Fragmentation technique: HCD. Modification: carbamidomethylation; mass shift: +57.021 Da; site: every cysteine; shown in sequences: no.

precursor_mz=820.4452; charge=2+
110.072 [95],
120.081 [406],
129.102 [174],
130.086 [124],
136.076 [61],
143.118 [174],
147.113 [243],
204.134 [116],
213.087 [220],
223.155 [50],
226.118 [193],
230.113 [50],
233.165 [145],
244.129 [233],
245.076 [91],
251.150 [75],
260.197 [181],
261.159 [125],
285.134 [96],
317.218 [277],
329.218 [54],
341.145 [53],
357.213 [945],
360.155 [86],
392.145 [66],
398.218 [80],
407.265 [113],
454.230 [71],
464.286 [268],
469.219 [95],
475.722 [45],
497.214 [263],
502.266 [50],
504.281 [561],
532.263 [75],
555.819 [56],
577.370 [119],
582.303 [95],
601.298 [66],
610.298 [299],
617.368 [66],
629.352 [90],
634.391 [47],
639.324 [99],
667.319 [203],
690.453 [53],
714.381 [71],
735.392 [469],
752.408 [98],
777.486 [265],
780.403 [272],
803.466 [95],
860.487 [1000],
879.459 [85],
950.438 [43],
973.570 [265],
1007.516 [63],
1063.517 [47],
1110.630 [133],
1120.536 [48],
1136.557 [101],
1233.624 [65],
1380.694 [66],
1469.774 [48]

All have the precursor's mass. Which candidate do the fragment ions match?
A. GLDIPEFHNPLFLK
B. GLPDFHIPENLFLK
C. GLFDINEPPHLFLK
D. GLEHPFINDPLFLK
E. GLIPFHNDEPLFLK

Candidate B.

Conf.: 99%
Peak annotations:
Imm-H 110.072
Imm-F 120.081
y1-18 129.102
y1-17 130.086
a2 143.118
y1 147.113
internal-PD 213.087
internal-HI-28 223.155
internal-LF-28 233.165
internal-HI 251.150
y2 260.197
internal-LF 261.159
internal-FH 285.134
internal-PEN 341.145
internal-PDF 360.155
internal-FHI 398.218
y3 407.265
internal-IPEN 454.230
internal-PDFH 497.214
y9^2+ 555.819
internal-PENLF 601.298
internal-PDFHI 610.298
y5-17 617.368
y10^2+ 629.352
y5 634.391
a6 639.324
b6 667.319
internal-PENLFL 714.381
y12^2+ 735.392
a7 752.408
b7 780.403
y7 860.487
y8 973.570
y9 1110.630
b10 1120.536
b11 1233.624
b12 1380.694
y12 1469.774